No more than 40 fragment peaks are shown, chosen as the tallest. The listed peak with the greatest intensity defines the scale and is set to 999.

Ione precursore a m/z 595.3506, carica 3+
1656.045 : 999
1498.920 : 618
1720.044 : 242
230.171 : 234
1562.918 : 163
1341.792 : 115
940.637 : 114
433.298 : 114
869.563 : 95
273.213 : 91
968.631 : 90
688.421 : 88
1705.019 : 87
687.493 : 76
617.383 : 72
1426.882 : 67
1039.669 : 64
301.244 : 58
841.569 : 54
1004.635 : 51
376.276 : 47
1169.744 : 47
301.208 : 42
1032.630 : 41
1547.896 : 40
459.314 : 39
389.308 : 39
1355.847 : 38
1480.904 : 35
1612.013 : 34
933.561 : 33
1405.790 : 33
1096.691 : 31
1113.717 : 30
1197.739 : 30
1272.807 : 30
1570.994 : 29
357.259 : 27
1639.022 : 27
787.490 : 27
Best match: [TMT6plex]-AM[Oxidation]K[TMT6plex]QVAGTM[Oxidation]K[TMT6plex] (prob. 90%)
Modified residues: a TMT 6/10/11-plex tag on the N-terminus, oxidation on M2, a TMT 6/10/11-plex tag on K3, oxidation on M9 and a TMT 6/10/11-plex tag on K10; Molecular formula: C68[13C]12H141N16[15N]3O21S2; Mass error: -0.3 ppm; Bonds covered: 4 of 9; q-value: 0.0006; Measured neutral mass: 1783.030 Da; Residues the ladder does not order: M2-Q4, A6-M9
Peak annotations:
- 230.171: cleaved tag
- 273.213: a1
- 301.208: b1
- 376.276: y1
- 459.314: y2-CH4SO
- 617.383: y4-CH4SO
- 688.421: y5-CH4SO
- 787.490: b3-H2O
- 869.563: b4-CH4SO
- 933.561: b4
- 968.631: b5-CH4SO
- 1004.635: a5
- 1032.630: b5
- 1039.669: b6-CH4SO
- 1096.691: b7-CH4SO
- 1197.739: b8-CH4SO
- 1272.807: y8-CH4SO

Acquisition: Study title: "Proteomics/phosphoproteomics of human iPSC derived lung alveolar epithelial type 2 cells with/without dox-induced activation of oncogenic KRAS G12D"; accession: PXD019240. This sample is of Homo sapiens origin. Sample conditions: strain: iPSC line with NKX2-1 GFP and SFTPC tdTomato reporters; material: iPSC-derived alveolar epithelial type 2 cells; genotype: doxycycline-inducible KRAS G12D in AAVS1; extract: whole proteome; tmt mix: doxycycline vs vehicle. Proteins were digested with trypsin. Data acquired on Q Exactive HF-X. Peaks come from MaxQuant's processed lists, in which most multiply charged fragments are given as 1+.